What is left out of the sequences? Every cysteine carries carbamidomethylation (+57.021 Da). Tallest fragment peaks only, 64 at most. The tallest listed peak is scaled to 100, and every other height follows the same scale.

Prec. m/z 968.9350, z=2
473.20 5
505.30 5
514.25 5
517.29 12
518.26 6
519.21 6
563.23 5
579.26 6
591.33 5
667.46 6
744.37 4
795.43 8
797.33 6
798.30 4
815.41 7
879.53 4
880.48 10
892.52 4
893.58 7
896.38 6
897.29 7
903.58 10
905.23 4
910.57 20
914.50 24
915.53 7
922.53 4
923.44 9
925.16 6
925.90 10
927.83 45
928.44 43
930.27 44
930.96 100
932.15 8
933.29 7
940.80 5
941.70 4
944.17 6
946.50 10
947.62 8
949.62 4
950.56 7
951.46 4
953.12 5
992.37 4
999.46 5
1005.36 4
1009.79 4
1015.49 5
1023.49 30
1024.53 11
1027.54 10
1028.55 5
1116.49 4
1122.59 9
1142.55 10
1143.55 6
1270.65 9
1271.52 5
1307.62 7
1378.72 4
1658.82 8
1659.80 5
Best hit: AEGSDVANAVLDGADCIM(ox)L (99%)
Formula: C78H129N21O32S2; Error: +0.0 ppm; Share of listed intensity explained: 31%; Backbone bonds with an ion: 9 of 18; Protein match: Pyruvate kinase PKM (PKM, P14618); Position in protein: 343-361; Organism: Homo sapiens; Observed mass: 1935.855 Da; Cleavage: one end was not made by the enzyme
Identified fragments:
y5: 667.46
b8: 744.37
y7: 795.43
b9-18: 797.33
b9: 815.41
b10-18: 896.38
y8: 910.57
b10: 914.50
b10 M+1: 915.53
y9: 1023.49
y9 M+1: 1024.53
b11: 1027.54
b11 M+1: 1028.55
y10: 1122.59
b12: 1142.55
b12 M+1: 1143.55
b14: 1270.65
b14 M+1: 1271.52
y12: 1307.62
y13: 1378.72
b17: 1658.82
b17 M+1: 1659.80

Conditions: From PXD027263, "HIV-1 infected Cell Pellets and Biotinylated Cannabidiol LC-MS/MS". Sample: Homo sapiens. Conditions of this sample: strain: U1 (HIV-1 infected promonocytic cell line); material: cell lysate, PMA-differentiated monocyte-derived macrophages; treatment: biotinylated cannabidiol bait; extract: streptavidin pull-down, low salt wash (TNE50 + 0.1% NP40). Cleaved with trypsin. Fragment spectra were generated by CID and measured on Orbitrap Fusion. The fragment scans are low resolution (about ±0.5 m/z).